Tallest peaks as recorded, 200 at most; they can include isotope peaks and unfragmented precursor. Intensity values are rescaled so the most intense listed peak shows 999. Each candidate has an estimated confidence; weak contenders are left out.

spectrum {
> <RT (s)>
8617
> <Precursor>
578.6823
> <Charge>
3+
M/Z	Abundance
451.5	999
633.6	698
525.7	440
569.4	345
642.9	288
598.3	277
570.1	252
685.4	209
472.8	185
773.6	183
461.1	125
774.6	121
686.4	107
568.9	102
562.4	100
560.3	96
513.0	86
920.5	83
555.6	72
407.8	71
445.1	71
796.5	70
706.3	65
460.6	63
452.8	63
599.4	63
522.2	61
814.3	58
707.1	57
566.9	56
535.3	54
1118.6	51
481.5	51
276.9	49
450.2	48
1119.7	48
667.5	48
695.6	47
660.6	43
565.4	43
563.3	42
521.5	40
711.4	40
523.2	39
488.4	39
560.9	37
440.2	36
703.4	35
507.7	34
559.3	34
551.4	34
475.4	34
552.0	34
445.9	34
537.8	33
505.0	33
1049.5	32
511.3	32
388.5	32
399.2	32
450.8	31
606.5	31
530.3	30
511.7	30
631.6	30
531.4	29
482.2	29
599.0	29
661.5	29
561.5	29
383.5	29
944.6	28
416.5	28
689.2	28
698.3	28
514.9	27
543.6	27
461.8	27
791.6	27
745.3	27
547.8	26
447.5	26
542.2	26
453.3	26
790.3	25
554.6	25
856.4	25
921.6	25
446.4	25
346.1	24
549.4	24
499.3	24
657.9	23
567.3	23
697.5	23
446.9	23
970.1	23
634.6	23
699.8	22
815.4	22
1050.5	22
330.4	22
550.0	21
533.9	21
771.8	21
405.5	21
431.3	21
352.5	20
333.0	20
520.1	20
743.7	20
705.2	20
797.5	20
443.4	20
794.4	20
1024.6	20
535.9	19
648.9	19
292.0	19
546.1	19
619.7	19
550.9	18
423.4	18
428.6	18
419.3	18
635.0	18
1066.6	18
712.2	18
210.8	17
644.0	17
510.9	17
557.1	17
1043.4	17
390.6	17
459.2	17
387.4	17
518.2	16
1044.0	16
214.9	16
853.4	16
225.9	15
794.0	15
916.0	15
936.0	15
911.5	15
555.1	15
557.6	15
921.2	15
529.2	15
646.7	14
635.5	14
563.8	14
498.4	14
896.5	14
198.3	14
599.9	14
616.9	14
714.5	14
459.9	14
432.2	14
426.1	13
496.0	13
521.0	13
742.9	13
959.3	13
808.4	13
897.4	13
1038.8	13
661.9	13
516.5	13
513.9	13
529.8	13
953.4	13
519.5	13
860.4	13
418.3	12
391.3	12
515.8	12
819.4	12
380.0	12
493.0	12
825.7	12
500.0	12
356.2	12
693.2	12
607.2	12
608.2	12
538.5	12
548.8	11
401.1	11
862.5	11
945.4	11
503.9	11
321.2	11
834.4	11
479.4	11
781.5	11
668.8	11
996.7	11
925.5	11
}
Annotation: y1 = 451.5, y2 = 598.3, y3 = 685.4, b4 = 773.6, b5 = 920.5, b5^2 = 461.1, b6 = 1049.5, b6^2 = 525.7, b7^2 = 568.9, b8^2 = 642.9, b8-18^2 = 633.6, y3 isotope = 686.4, b6 isotope = 1050.5
Best match: (+304.21)-LIELFESFK(+304.21) [0.99]
PTMs: a TMTpro tag on the N-terminus and a TMTpro tag on K9 | Formula: C71[13C]14H134N12[15N]4O21 | Share of listed intensity explained: 39% | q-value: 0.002 | Observed mass: 1733.025 Da | Cleavage: one end was not made by the enzyme

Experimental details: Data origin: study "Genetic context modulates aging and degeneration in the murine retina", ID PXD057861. The biological material was derived from Mus musculus. Proteomics part of a multi-omics study of retinal aging across nine genetically diverse mouse strains (C57BL/6J, 129S1/SvImJ, NZO/HlLtJ, WSB/EiJ, CAST/EiJ, PWK/PhJ, NOD/ShiLtJ, A/J, BALB/cJ) at 4, 12 and 18+ months in both sexes. Retinal samples were randomized into TMTpro 16-plex multiplexes with a pooled carrier channel, so each run mixes strains and ages. Sample details: material: retina; mixed conditions: nine mouse strains at 4, 12 and 18 months, both sexes, plus pooled carrier channel. Protease for the digest: trypsin. Instrument: Orbitrap Eclipse; fragmentation: CID. Fragments were measured at unit resolution, so match them within 0.5 m/z.